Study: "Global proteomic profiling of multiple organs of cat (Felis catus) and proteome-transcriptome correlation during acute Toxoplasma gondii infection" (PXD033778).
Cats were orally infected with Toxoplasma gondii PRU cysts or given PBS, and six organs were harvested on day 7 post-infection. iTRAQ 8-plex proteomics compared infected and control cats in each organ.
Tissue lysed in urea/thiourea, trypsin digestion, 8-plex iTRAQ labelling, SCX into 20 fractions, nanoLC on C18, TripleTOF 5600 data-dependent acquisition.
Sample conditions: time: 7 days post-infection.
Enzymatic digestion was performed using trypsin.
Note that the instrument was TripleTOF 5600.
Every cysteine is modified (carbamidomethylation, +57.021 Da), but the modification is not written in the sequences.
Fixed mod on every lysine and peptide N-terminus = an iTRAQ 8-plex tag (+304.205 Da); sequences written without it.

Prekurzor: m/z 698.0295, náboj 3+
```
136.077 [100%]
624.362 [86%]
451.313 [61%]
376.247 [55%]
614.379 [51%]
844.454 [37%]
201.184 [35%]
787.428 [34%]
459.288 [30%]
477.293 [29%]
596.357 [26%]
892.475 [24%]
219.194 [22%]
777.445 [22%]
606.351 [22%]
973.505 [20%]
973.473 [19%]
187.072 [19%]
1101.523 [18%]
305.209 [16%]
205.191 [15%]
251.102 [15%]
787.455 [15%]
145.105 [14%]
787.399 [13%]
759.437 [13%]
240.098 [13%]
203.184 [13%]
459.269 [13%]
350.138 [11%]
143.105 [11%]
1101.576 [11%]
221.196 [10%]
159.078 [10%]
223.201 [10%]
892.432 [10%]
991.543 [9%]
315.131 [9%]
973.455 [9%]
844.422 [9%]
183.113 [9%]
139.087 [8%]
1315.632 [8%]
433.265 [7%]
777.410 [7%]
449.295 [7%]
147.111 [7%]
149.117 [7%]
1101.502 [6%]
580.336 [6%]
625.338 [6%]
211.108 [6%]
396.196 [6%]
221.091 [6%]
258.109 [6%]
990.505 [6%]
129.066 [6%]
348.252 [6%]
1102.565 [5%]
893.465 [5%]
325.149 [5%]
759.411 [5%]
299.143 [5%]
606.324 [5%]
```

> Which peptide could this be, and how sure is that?
ATFYGEQVDYYK [99%]

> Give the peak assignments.
136.08 is Imm-Y; 159.08 is int GE-CO; 187.07 is int GE; 221.09 is int YG; 240.10 is int EQ-H2O; 258.11 is int EQ; 315.13 is int GEQ; 348.25 is a1; 376.25 is b1; 449.30 is a2; 451.31 is y1; 459.29 is b2-H2O; 477.29 is b2; 606.35 is b3-H2O; 614.38 is y2; 624.36 is b3; 759.44 is y3-H2O; 777.45 is y3; 787.43 is b4; 844.45 is b5; 892.48 is y4; 973.51 is b6; 991.54 is y5; 1101.58 is y6-H2O; 1102.57 is y6-NH3; 1315.63 is b9

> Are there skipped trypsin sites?
Count: 0.

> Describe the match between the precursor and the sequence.
From the calculated m/z, 698.0331, an error of -5.1 ppm follows.